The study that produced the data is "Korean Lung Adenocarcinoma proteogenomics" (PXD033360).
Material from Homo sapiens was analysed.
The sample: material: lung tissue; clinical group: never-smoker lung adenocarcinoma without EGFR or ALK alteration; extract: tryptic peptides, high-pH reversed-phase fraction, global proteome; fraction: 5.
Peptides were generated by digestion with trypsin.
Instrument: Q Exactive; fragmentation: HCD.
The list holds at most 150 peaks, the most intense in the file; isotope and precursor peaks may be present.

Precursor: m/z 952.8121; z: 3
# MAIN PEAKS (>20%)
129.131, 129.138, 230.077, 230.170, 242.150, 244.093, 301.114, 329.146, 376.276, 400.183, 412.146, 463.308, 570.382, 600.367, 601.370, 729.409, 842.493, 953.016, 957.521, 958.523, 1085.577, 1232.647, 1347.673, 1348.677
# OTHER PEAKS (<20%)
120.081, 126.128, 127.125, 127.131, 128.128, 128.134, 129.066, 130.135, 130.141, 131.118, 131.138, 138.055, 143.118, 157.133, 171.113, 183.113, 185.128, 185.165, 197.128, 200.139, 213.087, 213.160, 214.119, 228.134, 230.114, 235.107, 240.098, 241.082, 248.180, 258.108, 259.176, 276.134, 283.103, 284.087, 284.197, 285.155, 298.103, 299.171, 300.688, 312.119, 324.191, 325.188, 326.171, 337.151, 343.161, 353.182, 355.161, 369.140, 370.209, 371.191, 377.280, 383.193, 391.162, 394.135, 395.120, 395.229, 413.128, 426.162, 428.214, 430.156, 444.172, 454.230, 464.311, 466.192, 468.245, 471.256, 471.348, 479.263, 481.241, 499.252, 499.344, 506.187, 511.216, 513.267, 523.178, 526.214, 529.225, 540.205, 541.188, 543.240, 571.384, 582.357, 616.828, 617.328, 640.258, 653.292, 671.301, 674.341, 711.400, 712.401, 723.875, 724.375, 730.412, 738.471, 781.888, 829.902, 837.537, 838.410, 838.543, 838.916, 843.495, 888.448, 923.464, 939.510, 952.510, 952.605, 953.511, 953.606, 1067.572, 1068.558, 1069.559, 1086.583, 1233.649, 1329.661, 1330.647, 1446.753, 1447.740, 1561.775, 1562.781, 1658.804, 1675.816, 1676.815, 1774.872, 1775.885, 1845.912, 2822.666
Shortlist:
1) AGLQEGDQVLAVNDVDFQDIEHSK[+229.1629] (0.99)
Formula: C120[13C]4H195N32[15N]O44; Error: +0.2 ppm; Share of listed intensity explained: 76%; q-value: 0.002; Taxon: Homo sapiens; Observed mass: 2855.414 Da; Order not shown by the fragments: A1-L3, G6-D7, Q8-L10
Ions assigned:
120.081 immonium F
126.128 tag reporter
127.125 tag reporter
127.131 tag reporter
128.128 tag reporter
128.134 tag reporter
129.131 tag reporter
129.138 tag reporter
130.135 tag reporter
130.141 tag reporter
131.138 tag reporter
143.118 internal GL-CO
157.133 internal LA-CO
171.113 internal GL
185.128 internal LA
185.165 internal VL-CO
200.139 internal QV-CO
213.160 internal VL
214.119 internal VN
228.134 internal QV
230.077 internal ND
230.114 internal QE-CO
230.170 cleaved tag
240.098 internal QE-H2O
242.150 b3+
244.093 internal DQ
258.108 internal QE
276.134 internal FQ
284.197 internal VLA
285.155 internal AVN
299.171 internal GLQ
300.688 y3++
301.114 internal GDQ
329.146 internal VND
343.161 internal DQV
353.182 b4-NH3+
370.209 b4+
371.191 internal LQE
376.276 y1+
377.280 y1+ isotope
391.162 internal DFQ
400.183 internal GDQV
428.214 internal GLQE
430.156 internal QEGD
444.172 internal NDVD
463.308 y2+
464.311 y2+ isotope
471.256 a5+
479.263 y6++
481.241 b5-H2O+
499.252 b5+
506.187 internal DFQD
582.357 y3-H2O+
600.367 y3+
601.370 y3+ isotope
616.828 y8++
617.328 y8++ isotope
653.292 b7-H2O+
671.301 b7+
674.341 y9++
711.400 y4-H2O+
712.401 y4-H2O+ isotope
723.875 y10++
724.375 y10++ isotope
729.409 y4+
730.412 y4+ isotope
829.902 y12-NH3++
838.410 y12++
838.916 y12++ isotope
842.493 y5+
843.495 y5+ isotope
923.464 y14++
939.510 y6-H2O+
957.521 y6+
958.523 y6+ isotope
1067.572 y7-H2O+
1068.558 y7-NH3+
1069.559 y7-NH3+ isotope
1085.577 y7+
1086.583 y7+ isotope
1232.647 y8+
1233.649 y8+ isotope
1329.661 y9-H2O+
1330.647 y9-NH3+
1347.673 y9+
1348.677 y9+ isotope
1446.753 y10+
1561.775 y11+
1562.781 y11+ isotope
1675.816 y12+
1676.815 y12+ isotope
1774.872 y13+
1775.885 y13+ isotope
1845.912 y14+